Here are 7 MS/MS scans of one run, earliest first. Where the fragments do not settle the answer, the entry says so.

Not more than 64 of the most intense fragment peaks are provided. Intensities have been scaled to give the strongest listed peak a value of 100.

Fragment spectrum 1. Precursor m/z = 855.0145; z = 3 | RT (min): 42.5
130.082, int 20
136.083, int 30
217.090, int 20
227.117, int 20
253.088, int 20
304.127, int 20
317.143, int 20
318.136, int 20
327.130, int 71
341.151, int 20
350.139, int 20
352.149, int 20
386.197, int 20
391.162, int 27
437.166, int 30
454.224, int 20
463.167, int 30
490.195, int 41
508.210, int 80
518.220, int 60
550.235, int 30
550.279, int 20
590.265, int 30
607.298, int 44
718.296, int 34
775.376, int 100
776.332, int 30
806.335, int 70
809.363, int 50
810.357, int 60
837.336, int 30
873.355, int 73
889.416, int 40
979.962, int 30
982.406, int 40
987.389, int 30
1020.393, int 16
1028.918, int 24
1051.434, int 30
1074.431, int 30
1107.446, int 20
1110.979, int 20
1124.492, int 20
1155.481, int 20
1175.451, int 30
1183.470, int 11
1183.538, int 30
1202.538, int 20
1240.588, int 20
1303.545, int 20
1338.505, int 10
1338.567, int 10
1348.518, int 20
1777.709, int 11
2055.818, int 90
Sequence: GEYSAPGFTDAEYTSNPAGGS[Phospho]YNK, probability 0.90
Modifications: phosphorylation on S21 | Explained intensity: 37%
Ions assigned:
130.082, int 20 (?)
136.083, int 30 (?)
217.090, int 20 (?)
227.117, int 20 (?)
253.088, int 20 (?)
304.127, int 20 (?)
317.143, int 20 (?)
318.136, int 20 (?)
327.130, int 71 (?)
341.151, int 20 (?)
350.139, int 20 (b3)
352.149, int 20 (internal YTS)
386.197, int 20 (?)
391.162, int 27 (?)
437.166, int 30 (b4)
454.224, int 20 (?)
463.167, int 30 (?)
490.195, int 41 (b5-H2O)
508.210, int 80 (b5)
518.220, int 60 (internal PGFTD)
550.235, int 30 (?)
550.279, int 20 (?)
590.265, int 30 (?)
607.298, int 44 (?)
718.296, int 34 (?)
775.376, int 100 (y8-H3PO4)
776.332, int 30 (?)
806.335, int 70 (?)
809.363, int 50 (?)
810.357, int 60 (?)
837.336, int 30 (?)
873.355, int 73 (y8)
889.416, int 40 (y9-H3PO4)
979.962, int 30 (?)
982.406, int 40 (?)
987.389, int 30 (y9)
1020.393, int 16 (?)
1028.918, int 24 (?)
1051.434, int 30 (?)
1074.431, int 30 (y10)
1107.446, int 20 (y21++)
1110.979, int 20 (?)
1124.492, int 20 (?)
1155.481, int 20 (?)
1175.451, int 30 (y11)
1183.470, int 11 (?)
1183.538, int 30 (?)
1202.538, int 20 (?)
1240.588, int 20 (?)
1303.545, int 20 (?)
1338.505, int 10 (?)
1338.567, int 10 (?)
1348.518, int 20 (?)
1777.709, int 11 (?)
2055.818, int 90 (y19)

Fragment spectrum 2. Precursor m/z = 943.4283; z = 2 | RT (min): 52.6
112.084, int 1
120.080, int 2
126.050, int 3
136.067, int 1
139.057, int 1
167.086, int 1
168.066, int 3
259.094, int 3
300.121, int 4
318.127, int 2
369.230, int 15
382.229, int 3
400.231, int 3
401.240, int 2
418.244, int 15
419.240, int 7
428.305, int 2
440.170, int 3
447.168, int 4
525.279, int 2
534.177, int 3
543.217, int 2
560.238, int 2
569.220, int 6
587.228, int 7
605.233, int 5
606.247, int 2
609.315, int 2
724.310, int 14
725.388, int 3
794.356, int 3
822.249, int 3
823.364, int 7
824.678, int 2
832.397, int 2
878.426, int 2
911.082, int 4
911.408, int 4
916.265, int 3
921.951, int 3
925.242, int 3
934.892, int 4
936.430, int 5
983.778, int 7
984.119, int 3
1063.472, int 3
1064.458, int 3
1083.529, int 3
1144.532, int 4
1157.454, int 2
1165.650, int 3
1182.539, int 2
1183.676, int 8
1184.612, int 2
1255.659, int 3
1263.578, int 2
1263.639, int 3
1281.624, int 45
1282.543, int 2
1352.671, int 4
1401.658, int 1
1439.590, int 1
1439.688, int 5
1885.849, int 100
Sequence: STEESAPTFLVTSS[Phospho]PPR, probability 0.85; or STEESAPTFLVTS[Phospho]SPPR, probability 0.10
Modifications: phosphorylation on S14 | Explained intensity: 61%
Ions assigned, assuming the first:
112.084, int 1 (?)
120.080, int 2 (Imm-F)
126.050, int 3 (?)
136.067, int 1 (?)
139.057, int 1 (?)
167.086, int 1 (?)
168.066, int 3 (?)
259.094, int 3 (?)
300.121, int 4 (b3-H2O)
318.127, int 2 (b3)
369.230, int 15 (y3)
382.229, int 3 (?)
400.231, int 3 (?)
401.240, int 2 (internal LVTS)
418.244, int 15 (?)
419.240, int 7 (?)
428.305, int 2 (?)
440.170, int 3 (?)
447.168, int 4 (b4)
525.279, int 2 (y5-H3PO4)
534.177, int 3 (?)
543.217, int 2 (?)
560.238, int 2 (?)
569.220, int 6 (?)
587.228, int 7 (b6-H2O)
605.233, int 5 (b6)
606.247, int 2 (?)
609.315, int 2 (?)
724.310, int 14 (y6)
725.388, int 3 (y7-H3PO4)
794.356, int 3 (?)
822.249, int 3 (?)
823.364, int 7 (y7)
824.678, int 2 (?)
832.397, int 2 (?)
878.426, int 2 (?)
911.082, int 4 (?)
911.408, int 4 (?)
916.265, int 3 (?)
921.951, int 3 (?)
925.242, int 3 (?)
934.892, int 4 (?)
936.430, int 5 (?)
983.778, int 7 (?)
984.119, int 3 (?)
1063.472, int 3 (?)
1064.458, int 3 (?)
1083.529, int 3 (y9)
1144.532, int 4 (b11-H2O)
1157.454, int 2 (?)
1165.650, int 3 (?)
1182.539, int 2 (?)
1183.676, int 8 (?)
1184.612, int 2 (?)
1255.659, int 3 (?)
1263.578, int 2 (?)
1263.639, int 3 (?)
1281.624, int 45 (y11)
1282.543, int 2 (?)
1352.671, int 4 (y12)
1401.658, int 1 (?)
1439.590, int 1 (?)
1439.688, int 5 (y13)
1885.849, int 100 (precursor)

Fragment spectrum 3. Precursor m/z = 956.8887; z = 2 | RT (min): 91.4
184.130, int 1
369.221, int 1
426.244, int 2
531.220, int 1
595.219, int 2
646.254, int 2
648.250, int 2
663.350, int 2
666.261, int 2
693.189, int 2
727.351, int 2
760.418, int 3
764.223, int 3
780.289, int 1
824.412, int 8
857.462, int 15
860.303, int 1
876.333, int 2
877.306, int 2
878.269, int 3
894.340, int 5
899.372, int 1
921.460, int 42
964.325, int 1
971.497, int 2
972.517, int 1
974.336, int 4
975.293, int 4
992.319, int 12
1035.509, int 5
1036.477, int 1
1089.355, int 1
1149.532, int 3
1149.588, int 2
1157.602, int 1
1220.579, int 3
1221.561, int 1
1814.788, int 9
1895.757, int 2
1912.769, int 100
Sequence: T[Phospho]M[Oxidation]SGGYANNPPPGM[Oxidation]GPPR, probability 0.65; or TM[Oxidation]S[Phospho]GGYANNPPPGM[Oxidation]GPPR, probability 0.25
Ions assigned, assuming the first:
184.130, int 1 (?)
369.221, int 1 (y3)
426.244, int 2 (y4)
531.220, int 1 (?)
595.219, int 2 (b6-H3PO4)
646.254, int 2 (?)
648.250, int 2 (?)
663.350, int 2 (y7-CH4SO)
666.261, int 2 (b7-H3PO4)
693.189, int 2 (b6)
727.351, int 2 (y7)
760.418, int 3 (?)
764.223, int 3 (b7)
780.289, int 1 (b8-H3PO4)
824.412, int 8 (y8)
857.462, int 15 (y9-CH4SO)
860.303, int 1 (?)
876.333, int 2 (?)
877.306, int 2 (?)
878.269, int 3 (b8)
894.340, int 5 (b9-H3PO4)
899.372, int 1 (?)
921.460, int 42 (y9)
964.325, int 1 (?)
971.497, int 2 (y10-CH4SO)
972.517, int 1 (?)
974.336, int 4 (?)
975.293, int 4 (b9-NH3)
992.319, int 12 (b9)
1035.509, int 5 (y10)
1036.477, int 1 (?)
1089.355, int 1 (b10)
1149.532, int 3 (y11)
1149.588, int 2 (?)
1157.602, int 1 (?)
1220.579, int 3 (y12)
1221.561, int 1 (?)
1814.788, int 9 (?)
1895.757, int 2 (?)
1912.769, int 100 (precursor)

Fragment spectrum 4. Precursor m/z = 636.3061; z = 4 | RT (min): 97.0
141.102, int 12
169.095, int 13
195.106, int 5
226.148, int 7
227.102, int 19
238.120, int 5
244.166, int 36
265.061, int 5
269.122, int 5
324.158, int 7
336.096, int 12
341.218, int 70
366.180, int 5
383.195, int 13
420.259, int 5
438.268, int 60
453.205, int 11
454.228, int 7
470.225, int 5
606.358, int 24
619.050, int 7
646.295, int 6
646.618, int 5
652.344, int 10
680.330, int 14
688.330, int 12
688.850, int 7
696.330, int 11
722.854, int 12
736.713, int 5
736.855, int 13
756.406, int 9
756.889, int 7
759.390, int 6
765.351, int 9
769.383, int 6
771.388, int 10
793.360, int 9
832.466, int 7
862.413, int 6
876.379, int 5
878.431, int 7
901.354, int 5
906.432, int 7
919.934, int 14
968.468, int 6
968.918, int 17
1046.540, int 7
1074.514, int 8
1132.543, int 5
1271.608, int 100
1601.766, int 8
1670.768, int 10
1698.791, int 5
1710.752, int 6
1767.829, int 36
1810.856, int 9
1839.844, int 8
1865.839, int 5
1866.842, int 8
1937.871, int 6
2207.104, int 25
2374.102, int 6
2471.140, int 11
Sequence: APS[Phospho]PERSPEPERAPEPEPAPPPK, probability 0.85; or other, probability 0.15
Modifications: phosphorylation on S3 | Explained intensity: 61%
Ions assigned:
141.102, int 12 (a2)
169.095, int 13 (b2)
195.106, int 5 (?)
226.148, int 7 (?)
227.102, int 19 (internal PE)
238.120, int 5 (b3-H3PO4)
244.166, int 36 (y2)
265.061, int 5 (?)
269.122, int 5 (?)
324.158, int 7 (internal PEP)
336.096, int 12 (b3)
341.218, int 70 (y3)
366.180, int 5 (?)
383.195, int 13 (?)
420.259, int 5 (y4-H2O)
438.268, int 60 (y4)
453.205, int 11 (?)
454.228, int 7 (?)
470.225, int 5 (?)
606.358, int 24 (y6)
619.050, int 7 (?)
646.295, int 6 (b17+++)
646.618, int 5 (?)
652.344, int 10 (?)
680.330, int 14 (internal PEPERA)
688.330, int 12 (?)
688.850, int 7 (?)
696.330, int 11 (internal PERSPE)
722.854, int 12 (?)
736.713, int 5 (?)
736.855, int 13 (?)
756.406, int 9 (y14++)
756.889, int 7 (?)
759.390, int 6 (?)
765.351, int 9 (?)
769.383, int 6 (?)
771.388, int 10 (?)
793.360, int 9 (?)
832.466, int 7 (y8)
862.413, int 6 (?)
876.379, int 5 (?)
878.431, int 7 (?)
901.354, int 5 (?)
906.432, int 7 (?)
919.934, int 14 (b17-H3PO4++)
968.468, int 6 (b18-H3PO4++)
968.918, int 17 (b17++)
1046.540, int 7 (y19-H2O++)
1074.514, int 8 (?)
1132.543, int 5 (?)
1271.608, int 100 (precursor++)
1601.766, int 8 (?)
1670.768, int 10 (?)
1698.791, int 5 (?)
1710.752, int 6 (b15)
1767.829, int 36 (?)
1810.856, int 9 (?)
1839.844, int 8 (?)
1865.839, int 5 (?)
1866.842, int 8 (?)
1937.871, int 6 (?)
2207.104, int 25 (y20)
2374.102, int 6 (y21)
2471.140, int 11 (y22)

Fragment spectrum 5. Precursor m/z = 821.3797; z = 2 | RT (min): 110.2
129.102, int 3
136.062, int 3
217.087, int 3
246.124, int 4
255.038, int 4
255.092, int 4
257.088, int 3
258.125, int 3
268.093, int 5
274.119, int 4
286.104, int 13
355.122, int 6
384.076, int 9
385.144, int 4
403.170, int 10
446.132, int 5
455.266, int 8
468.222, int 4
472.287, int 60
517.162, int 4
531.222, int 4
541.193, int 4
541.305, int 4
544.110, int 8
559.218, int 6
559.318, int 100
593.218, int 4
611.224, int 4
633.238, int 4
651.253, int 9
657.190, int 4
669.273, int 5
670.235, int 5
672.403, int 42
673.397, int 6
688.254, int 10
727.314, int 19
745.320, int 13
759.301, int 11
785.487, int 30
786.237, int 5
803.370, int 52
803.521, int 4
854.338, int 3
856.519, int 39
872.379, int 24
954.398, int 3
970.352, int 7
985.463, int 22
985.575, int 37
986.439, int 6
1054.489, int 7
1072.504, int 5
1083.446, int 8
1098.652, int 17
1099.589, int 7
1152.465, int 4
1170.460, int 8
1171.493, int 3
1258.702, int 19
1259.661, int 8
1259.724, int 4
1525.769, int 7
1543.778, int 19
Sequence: S[Phospho]SEC[Carbamidomethyl]LEALLSPSIR, probability 0.65; or SS[Phospho]EC[Carbamidomethyl]LEALLSPSIR, probability 0.35
Ions assigned, assuming the first:
129.102, int 3 (?)
136.062, int 3 (?)
217.087, int 3 (?)
246.124, int 4 (?)
255.038, int 4 (b2)
255.092, int 4 (?)
257.088, int 3 (?)
258.125, int 3 (?)
268.093, int 5 (?)
274.119, int 4 (internal C[Carbamidomethyl]L)
286.104, int 13 (b3-H3PO4)
355.122, int 6 (?)
384.076, int 9 (b3)
385.144, int 4 (?)
403.170, int 10 (?)
446.132, int 5 (b4-H3PO4)
455.266, int 8 (y4-NH3)
468.222, int 4 (?)
472.287, int 60 (y4)
517.162, int 4 (?)
531.222, int 4 (?)
541.193, int 4 (?)
541.305, int 4 (y5-H2O)
544.110, int 8 (b4)
559.218, int 6 (b5-H3PO4)
559.318, int 100 (y5)
593.218, int 4 (?)
611.224, int 4 (?)
633.238, int 4 (?)
651.253, int 9 (?)
657.190, int 4 (b5)
669.273, int 5 (?)
670.235, int 5 (?)
672.403, int 42 (y6)
673.397, int 6 (?)
688.254, int 10 (b6-H3PO4)
727.314, int 19 (?)
745.320, int 13 (?)
759.301, int 11 (b7-H3PO4)
785.487, int 30 (y7)
786.237, int 5 (b6)
803.370, int 52 (?)
803.521, int 4 (?)
854.338, int 3 (?)
856.519, int 39 (y8)
872.379, int 24 (b8-H3PO4)
954.398, int 3 (?)
970.352, int 7 (b8)
985.463, int 22 (b9-H3PO4)
985.575, int 37 (y9)
986.439, int 6 (?)
1054.489, int 7 (?)
1072.504, int 5 (b10-H3PO4)
1083.446, int 8 (b9)
1098.652, int 17 (y10)
1099.589, int 7 (?)
1152.465, int 4 (b10-H2O)
1170.460, int 8 (b10)
1171.493, int 3 (?)
1258.702, int 19 (y11)
1259.661, int 8 (?)
1259.724, int 4 (?)
1525.769, int 7 (?)
1543.778, int 19 (?)

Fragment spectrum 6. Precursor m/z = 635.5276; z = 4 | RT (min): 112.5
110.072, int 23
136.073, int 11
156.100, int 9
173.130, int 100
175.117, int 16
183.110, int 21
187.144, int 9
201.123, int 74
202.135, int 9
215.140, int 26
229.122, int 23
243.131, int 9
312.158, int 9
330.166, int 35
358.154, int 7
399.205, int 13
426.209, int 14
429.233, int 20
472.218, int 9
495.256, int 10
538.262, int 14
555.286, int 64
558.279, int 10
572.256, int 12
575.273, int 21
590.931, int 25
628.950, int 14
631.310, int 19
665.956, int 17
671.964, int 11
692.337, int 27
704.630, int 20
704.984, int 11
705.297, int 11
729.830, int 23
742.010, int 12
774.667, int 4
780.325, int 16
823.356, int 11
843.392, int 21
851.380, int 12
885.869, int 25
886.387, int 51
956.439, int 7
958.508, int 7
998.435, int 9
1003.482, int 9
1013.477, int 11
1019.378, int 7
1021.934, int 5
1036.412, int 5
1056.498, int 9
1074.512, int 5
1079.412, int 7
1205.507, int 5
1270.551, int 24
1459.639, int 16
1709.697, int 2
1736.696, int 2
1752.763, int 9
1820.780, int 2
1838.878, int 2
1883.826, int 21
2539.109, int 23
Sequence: SLEVEIGS[Phospho]ADGHDEGDRHPGPER, probability 0.90
Modifications: phosphorylation on S8 | Explained intensity: 52%
Ions assigned:
110.072, int 23 (Imm-H)
136.073, int 11 (?)
156.100, int 9 (?)
173.130, int 100 (a2)
175.117, int 16 (y1)
183.110, int 21 (b2-H2O)
187.144, int 9 (?)
201.123, int 74 (b2)
202.135, int 9 (?)
215.140, int 26 (internal LE-CO)
229.122, int 23 (?)
243.131, int 9 (internal LE)
312.158, int 9 (b3-H2O)
330.166, int 35 (b3)
358.154, int 7 (?)
399.205, int 13 (?)
426.209, int 14 (?)
429.233, int 20 (b4)
472.218, int 9 (?)
495.256, int 10 (?)
538.262, int 14 (y5-NH3)
555.286, int 64 (y5)
558.279, int 10 (b5)
572.256, int 12 (?)
575.273, int 21 (y10++)
590.931, int 25 (?)
628.950, int 14 (?)
631.310, int 19 (?)
665.956, int 17 (?)
671.964, int 11 (?)
692.337, int 27 (y6)
704.630, int 20 (?)
704.984, int 11 (?)
705.297, int 11 (?)
729.830, int 23 (y13++)
742.010, int 12 (?)
774.667, int 4 (?)
780.325, int 16 (y21+++)
823.356, int 11 (?)
843.392, int 21 (?)
851.380, int 12 (?)
885.869, int 25 (y17-H3PO4++)
886.387, int 51 (?)
956.439, int 7 (?)
958.508, int 7 (?)
998.435, int 9 (?)
1003.482, int 9 (y9-NH3)
1013.477, int 11 (?)
1019.378, int 7 (?)
1021.934, int 5 (?)
1036.412, int 5 (?)
1056.498, int 9 (?)
1074.512, int 5 (?)
1079.412, int 7 (?)
1205.507, int 5 (?)
1270.551, int 24 (?)
1459.639, int 16 (?)
1709.697, int 2 (?)
1736.696, int 2 (?)
1752.763, int 9 (?)
1820.780, int 2 (?)
1838.878, int 2 (?)
1883.826, int 21 (y18-H3PO4)
2539.109, int 23 (?)

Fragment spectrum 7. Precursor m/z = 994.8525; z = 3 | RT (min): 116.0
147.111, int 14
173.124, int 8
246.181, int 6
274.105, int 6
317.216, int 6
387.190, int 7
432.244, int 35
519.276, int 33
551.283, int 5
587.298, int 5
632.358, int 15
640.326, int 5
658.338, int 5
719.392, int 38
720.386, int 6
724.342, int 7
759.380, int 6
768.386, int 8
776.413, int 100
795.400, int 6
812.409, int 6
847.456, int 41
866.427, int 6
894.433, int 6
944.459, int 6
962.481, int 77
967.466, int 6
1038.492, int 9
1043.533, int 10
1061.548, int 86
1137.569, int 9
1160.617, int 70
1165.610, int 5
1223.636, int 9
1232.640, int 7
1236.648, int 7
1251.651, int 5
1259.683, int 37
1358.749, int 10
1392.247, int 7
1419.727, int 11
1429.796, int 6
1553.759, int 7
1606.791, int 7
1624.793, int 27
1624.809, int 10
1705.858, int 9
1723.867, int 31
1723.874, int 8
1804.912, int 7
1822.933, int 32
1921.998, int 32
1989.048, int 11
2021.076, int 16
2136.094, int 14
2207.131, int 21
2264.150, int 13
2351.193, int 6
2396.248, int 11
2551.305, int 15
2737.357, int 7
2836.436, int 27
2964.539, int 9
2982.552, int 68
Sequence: SLGESIATAAAAAHSGSAAVVVVDAGSLSDAVK, probability 0.99
Modifications: none | Explained intensity: 88%
Ions assigned:
147.111, int 14 (y1)
173.124, int 8 (?)
246.181, int 6 (y2)
274.105, int 6 (internal GES)
317.216, int 6 (y3)
387.190, int 7 (b4)
432.244, int 35 (y4)
519.276, int 33 (y5)
551.283, int 5 (?)
587.298, int 5 (b6)
632.358, int 15 (y6)
640.326, int 5 (b7-H2O)
658.338, int 5 (b7)
719.392, int 38 (y7)
720.386, int 6 (?)
724.342, int 7 (?)
759.380, int 6 (b8)
768.386, int 8 (b18-H2O++)
776.413, int 100 (y8)
795.400, int 6 (?)
812.409, int 6 (b9-H2O)
847.456, int 41 (y9)
866.427, int 6 (?)
894.433, int 6 (?)
944.459, int 6 (y10-H2O)
962.481, int 77 (y10)
967.466, int 6 (?)
1038.492, int 9 (?)
1043.533, int 10 (b12)
1061.548, int 86 (y11)
1137.569, int 9 (?)
1160.617, int 70 (y12)
1165.610, int 5 (?)
1223.636, int 9 (b28-H2O++)
1232.640, int 7 (b28++)
1236.648, int 7 (?)
1251.651, int 5 (b14)
1259.683, int 37 (y13)
1358.749, int 10 (y14)
1392.247, int 7 (?)
1419.727, int 11 (?)
1429.796, int 6 (y15)
1553.759, int 7 (b18)
1606.791, int 7 (b19-H2O)
1624.793, int 27 (b19)
1624.809, int 10 (?)
1705.858, int 9 (b20-H2O)
1723.867, int 31 (b20)
1723.874, int 8 (?)
1804.912, int 7 (b21-H2O)
1822.933, int 32 (b21)
1921.998, int 32 (b22)
1989.048, int 11 (?)
2021.076, int 16 (b23)
2136.094, int 14 (b24)
2207.131, int 21 (b25)
2264.150, int 13 (b26)
2351.193, int 6 (b27)
2396.248, int 11 (y27)
2551.305, int 15 (b29)
2737.357, int 7 (b31)
2836.436, int 27 (b32)
2964.539, int 9 (?)
2982.552, int 68 (precursor)

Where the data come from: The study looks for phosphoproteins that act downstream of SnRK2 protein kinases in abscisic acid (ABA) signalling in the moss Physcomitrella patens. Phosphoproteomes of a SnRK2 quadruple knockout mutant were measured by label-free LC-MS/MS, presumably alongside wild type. Sample details: organism: Physcomitrella patens. Protease for the digest: trypsin. Source instrument: TripleTOF 5600.